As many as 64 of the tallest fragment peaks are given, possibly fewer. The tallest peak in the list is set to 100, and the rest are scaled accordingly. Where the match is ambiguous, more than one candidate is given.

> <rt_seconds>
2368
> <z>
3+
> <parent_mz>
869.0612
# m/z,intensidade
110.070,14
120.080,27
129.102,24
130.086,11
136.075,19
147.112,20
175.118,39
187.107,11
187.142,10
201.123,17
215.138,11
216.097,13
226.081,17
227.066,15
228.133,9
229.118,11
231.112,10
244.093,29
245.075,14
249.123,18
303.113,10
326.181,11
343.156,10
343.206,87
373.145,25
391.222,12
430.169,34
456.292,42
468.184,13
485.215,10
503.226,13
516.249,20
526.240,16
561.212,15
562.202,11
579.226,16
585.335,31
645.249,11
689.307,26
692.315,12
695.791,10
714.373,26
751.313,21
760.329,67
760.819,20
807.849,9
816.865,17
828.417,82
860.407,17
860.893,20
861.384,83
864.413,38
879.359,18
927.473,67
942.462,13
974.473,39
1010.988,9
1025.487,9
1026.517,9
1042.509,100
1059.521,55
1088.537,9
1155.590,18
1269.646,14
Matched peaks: 1042.509 [y9], 343.206 [y3], 828.417 [y7], 927.473 [y8], 456.292 [y4], 175.118 [y1], 430.169 [b4-H2O], 585.335 [y5], 244.093 [internal NE], 120.080 [Imm-F], 714.373 [y6], 373.145 [b3-H2O], 1155.590 [y10], 249.123 [a2], 201.123 [internal ID-CO], 226.081 [internal NE-H2O], 579.226 [b5], 561.212 [b5-H2O], 1269.646 [y11], 216.097 [internal TN], 692.315 [b6], 326.181 [y3-NH3], 562.202 [b5-NH3], 229.118 [internal ID], 303.113 [internal NGM], 343.156 [internal NID], 228.133 [internal IN], 1025.487 [y9-NH3]
Putative peptide: EFNGMINGETNENIDVNEELPAR
Chance of being right: 95%
Could also be: none close
Modified residues: none | Matched intensity: 52% | Cleavages seen: 12 of 22 | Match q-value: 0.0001 | Taxon: Homo sapiens | Observed mass: 2604.162 Da | Order taken from the database: E1-M5, N7-E12, P21-A22

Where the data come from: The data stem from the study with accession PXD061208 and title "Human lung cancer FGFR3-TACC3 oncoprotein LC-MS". The sample is from Homo sapiens. Recorded for this sample: strain: A549; material: cell lysate immunoprecipitate; extract: anti-FLAG immunoprecipitation. The protease used was trypsin. Fragment spectra were generated by HCD and measured on Orbitrap Exploris 480.